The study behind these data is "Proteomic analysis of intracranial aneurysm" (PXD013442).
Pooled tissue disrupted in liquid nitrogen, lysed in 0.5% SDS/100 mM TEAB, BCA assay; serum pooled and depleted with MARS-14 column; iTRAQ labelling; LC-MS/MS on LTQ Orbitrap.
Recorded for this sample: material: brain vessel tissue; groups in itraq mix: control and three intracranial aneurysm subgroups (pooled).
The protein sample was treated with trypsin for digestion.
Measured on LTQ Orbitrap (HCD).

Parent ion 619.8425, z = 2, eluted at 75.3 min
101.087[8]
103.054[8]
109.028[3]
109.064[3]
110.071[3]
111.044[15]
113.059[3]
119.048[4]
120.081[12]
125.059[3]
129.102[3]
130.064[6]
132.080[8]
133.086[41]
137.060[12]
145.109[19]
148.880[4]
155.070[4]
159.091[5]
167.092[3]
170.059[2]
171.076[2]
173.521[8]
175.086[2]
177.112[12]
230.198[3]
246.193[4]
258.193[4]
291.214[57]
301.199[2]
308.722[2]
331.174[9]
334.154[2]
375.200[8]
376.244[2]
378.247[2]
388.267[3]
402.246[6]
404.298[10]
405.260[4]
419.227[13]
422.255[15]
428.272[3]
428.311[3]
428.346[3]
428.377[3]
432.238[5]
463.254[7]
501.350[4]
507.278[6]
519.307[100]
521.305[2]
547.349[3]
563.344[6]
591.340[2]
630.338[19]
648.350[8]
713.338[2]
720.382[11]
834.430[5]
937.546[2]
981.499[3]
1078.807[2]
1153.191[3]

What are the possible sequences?
[+144.1021]-LFWEPMK[+144.1021]
Confidence in the match: secure, 99%
Also possible: none

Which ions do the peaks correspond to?
291.21 = y1, 422.26 = y2, 519.31 = y3, 648.35 = y4, 834.43 = y5, 981.50 = y6, 258.19 = b1, 405.26 = b2, 591.34 = b3, 720.38 = b4, 630.34 = y4-H2O, 230.20 = a1, 563.34 = a3, 334.15 = internal FW, 120.08 = F immonium, 159.09 = W immonium, 145.11 = whole tag